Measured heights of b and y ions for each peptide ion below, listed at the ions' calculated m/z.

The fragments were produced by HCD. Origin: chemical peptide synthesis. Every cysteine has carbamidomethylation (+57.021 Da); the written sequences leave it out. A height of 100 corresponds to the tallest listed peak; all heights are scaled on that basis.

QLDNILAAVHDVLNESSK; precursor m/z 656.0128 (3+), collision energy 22
	242.150 7 "b(2)"
	514.754 11 "y(9)^2"
	564.288 7 "y(10)^2"
	599.807 22 "y(11)^2"
	635.325 56 "y(12)^2"
	677.346 4 "y(6)"
	691.867 100 "y(13)^2"
	748.409 15 "y(14)^2"
	805.431 11 "y(15)^2"
	862.944 41 "y(16)^2"
	919.486 7 "y(17)^2"

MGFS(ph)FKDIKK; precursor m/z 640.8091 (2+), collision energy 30
	147.113 100 "y(1)"
	189.069 21 "b(2)"
	275.208 42 "y(2)"
	336.138 13 "b(3)"
	388.292 83 "y(3)"
	503.319 20 "y(4)"
	546.778 6 "y(8)^2"
	567.756 5 "b(9)^2"
	575.289 28 "y(9)^2"
	631.414 21 "y(5)"
	778.482 26 "y(6)"
	893.326 27 "b(7)"
	945.481 12 "y(7)"
	1006.410 20 "b(8)"
	1134.505 10 "b(9)"
	1149.570 7 "y(9)"

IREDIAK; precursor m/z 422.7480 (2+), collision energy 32
	147.113 38 "y(1)"
	218.150 20 "y(2)"
	257.635 6 "b(4)^2"
	270.192 2 "b(2)"
	331.234 7 "y(3)"
	399.235 2 "b(3)"
	514.262 100 "b(4)"
	575.304 2 "y(5)"
	627.346 48 "b(5)"
	698.383 33 "b(6)"